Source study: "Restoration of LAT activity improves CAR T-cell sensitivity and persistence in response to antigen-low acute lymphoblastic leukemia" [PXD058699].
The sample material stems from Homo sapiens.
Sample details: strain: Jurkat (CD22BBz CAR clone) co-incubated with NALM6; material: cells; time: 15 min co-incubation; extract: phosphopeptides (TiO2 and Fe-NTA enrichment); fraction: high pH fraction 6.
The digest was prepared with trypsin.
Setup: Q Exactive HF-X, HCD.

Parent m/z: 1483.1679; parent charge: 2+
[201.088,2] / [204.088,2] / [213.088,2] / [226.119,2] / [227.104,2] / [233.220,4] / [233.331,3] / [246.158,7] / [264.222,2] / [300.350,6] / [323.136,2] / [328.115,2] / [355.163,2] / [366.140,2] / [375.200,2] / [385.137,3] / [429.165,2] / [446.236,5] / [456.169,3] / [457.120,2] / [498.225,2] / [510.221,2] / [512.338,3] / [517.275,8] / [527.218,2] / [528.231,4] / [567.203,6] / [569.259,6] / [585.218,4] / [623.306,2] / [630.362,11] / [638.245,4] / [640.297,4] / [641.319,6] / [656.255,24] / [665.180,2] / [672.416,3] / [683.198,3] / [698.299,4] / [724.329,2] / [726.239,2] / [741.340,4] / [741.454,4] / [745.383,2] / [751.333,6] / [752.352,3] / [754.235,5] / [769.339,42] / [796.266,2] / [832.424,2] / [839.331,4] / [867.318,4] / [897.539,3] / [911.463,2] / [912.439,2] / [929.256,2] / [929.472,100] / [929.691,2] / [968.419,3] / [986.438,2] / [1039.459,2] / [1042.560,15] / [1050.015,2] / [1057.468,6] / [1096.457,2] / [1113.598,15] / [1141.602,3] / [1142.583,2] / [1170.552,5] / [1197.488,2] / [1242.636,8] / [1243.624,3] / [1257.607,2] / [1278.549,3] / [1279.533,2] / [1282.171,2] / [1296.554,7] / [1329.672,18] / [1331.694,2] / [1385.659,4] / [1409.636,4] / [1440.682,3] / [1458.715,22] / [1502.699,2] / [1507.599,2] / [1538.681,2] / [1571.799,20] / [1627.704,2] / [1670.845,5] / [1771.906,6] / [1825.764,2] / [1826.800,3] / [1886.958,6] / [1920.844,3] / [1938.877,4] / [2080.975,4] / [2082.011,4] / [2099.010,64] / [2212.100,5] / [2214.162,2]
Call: AEAES[Phospho]DALPDDTVIESEALPSDIAAEAR - near certain
Modifications: phosphorylation on S5
Chemical formula: C120H194N31O54P
Precursor mass error: +2.9 ppm
Matched intensity: 74%
Bonds covered: 21 of 27
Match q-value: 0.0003
Protein: ATP-dependent RNA helicase DDX24 (DDX24, Q9GZR7)
Taxon: Homo sapiens
Observed mass: 2964.321 Da
Residues whose order the peaks leave open: A1-E2, A3-D6, P9-D10, A27-R28
Peaks accounted for: 246.158 -> y2, 375.200 -> y3, 446.236 -> y4, 517.275 -> y5, 630.362 -> y6, 745.383 -> y7, 832.424 -> y8, 929.472 -> y9, 1042.560 -> y10, 1113.598 -> y11, 1242.636 -> y12, 1329.672 -> y13, 1458.715 -> y14, 1571.799 -> y15, 1670.845 -> y16, 1771.906 -> y17, 1886.958 -> y18, 2099.010 -> y20, 1050.015 -> y20(2+), 2212.100 -> y21, 201.088 -> b2, 683.198 -> b6, 754.235 -> b7, 867.318 -> b8, 911.463 -> y9-H2O, 912.439 -> y9-NH3, 1440.682 -> y14-H2O, 2082.011 -> y20-NH3, 585.218 -> b6-H3PO4, 665.180 -> b6-H2O, 656.255 -> b7-H3PO4, 769.339 -> b8-H3PO4, 1096.457 -> b11-H3PO4, 1197.488 -> b12-H3PO4, 1296.554 -> b13-H3PO4, 1409.636 -> b14-H3PO4, 1538.681 -> b15-H3PO4, 1938.877 -> b19-H3PO4, 726.239 -> a7, 213.088 -> internal PD, 328.115 -> internal PDD, 429.165 -> internal PDDT, 528.231 -> internal PDDTV, 641.319 -> internal PDDTVI